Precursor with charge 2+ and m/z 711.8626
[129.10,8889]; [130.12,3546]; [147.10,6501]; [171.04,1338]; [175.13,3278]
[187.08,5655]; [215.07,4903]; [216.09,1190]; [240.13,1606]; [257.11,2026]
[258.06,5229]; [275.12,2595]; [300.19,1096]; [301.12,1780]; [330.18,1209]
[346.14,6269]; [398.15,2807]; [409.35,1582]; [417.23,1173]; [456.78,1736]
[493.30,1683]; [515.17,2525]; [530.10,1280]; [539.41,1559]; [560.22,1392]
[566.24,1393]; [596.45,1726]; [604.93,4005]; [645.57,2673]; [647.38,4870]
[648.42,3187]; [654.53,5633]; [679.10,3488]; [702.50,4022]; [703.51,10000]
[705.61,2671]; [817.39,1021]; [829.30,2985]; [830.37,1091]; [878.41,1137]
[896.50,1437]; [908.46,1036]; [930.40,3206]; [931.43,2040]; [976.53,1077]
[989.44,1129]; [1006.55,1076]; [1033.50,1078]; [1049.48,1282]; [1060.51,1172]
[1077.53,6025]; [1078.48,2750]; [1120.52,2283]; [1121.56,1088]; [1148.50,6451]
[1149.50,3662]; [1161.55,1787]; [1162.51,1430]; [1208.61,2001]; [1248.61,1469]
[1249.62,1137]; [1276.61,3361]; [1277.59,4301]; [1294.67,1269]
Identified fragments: 129.10 y1-18, 147.10 y1, 1148.50 b10, 346.14 y3 or b3, 1077.53 y9, 187.08 a2, 654.53 y11^2, 258.06 y2-17, 215.07 b2, 702.50 parent-18^2, 604.93 y10^2, 1149.50 b10 13C, 1276.61 b11, 930.40 b8, 829.30 b7, 1078.48 y9 13C, 275.12 y2, 1120.52 a10, 931.43 b8 13C, 257.11 y2-18, 1208.61 y10, 493.30 y4, 539.41 y9^2 or b9^2, 1248.61 a11, 1049.48 a9, 417.23 b4, 1060.51 y9-17 or b9-17, 878.41 y7, 989.44 y8-17, 830.37 b7 13C, 1006.55 y8
Ranked matches:
- DVMAQRQTFAQK	very high, 99%
Modified residues: none
Molecular formula: C60H99N19O19S
Calculated monoisotopic mass: 1421.7085 Da
Explained intensity: 59%
Bond coverage: 9 of 11
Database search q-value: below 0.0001

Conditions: Proteolytic enzyme: trypsin. Mass spectrometer Orbitrap Fusion, fragmentation HCD. Fragment masses are of low resolution, good to about 0.5 m/z.